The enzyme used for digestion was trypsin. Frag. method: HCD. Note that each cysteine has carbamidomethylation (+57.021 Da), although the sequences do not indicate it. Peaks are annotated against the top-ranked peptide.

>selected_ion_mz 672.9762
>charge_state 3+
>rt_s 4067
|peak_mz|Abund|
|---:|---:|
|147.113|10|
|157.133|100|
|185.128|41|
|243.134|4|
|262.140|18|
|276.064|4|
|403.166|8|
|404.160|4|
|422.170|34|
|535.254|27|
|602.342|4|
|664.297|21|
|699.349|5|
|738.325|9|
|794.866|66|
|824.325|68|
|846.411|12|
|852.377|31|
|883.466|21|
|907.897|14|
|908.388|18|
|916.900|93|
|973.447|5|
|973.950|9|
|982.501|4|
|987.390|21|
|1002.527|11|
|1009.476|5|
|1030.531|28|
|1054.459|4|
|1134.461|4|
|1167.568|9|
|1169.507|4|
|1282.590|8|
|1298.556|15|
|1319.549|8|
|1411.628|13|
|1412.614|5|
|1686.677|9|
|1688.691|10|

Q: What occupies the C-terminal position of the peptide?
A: Lysine, K.

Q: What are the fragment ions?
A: 147.113 (y1); 262.140 (y2); 422.170 (y3); 535.254 (y4); 664.297 (y5); 824.325 (y6); 987.390 (y7); 1134.461 (y8); 1319.549 (y10); 738.325 (y11 2+); 794.866 (y12 2+); 852.377 (y13 2+); 916.900 (y14 2+); 973.447 (y15 2+); 185.128 (b2); 883.466 (b8); 1030.531 (b9); 404.160 (y3-H2O); 907.897 (y14-H2O 2+); 908.388 (y14-NH3 2+); 157.133 (a2); 243.134 (int. LE); 276.064 (int. CD); 403.166 (int. CEL); 973.950 (y15 2+ isotope)

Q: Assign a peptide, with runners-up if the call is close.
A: ALEDLRANFYCELCDK
Est. probability: 99%
Other candidates: none found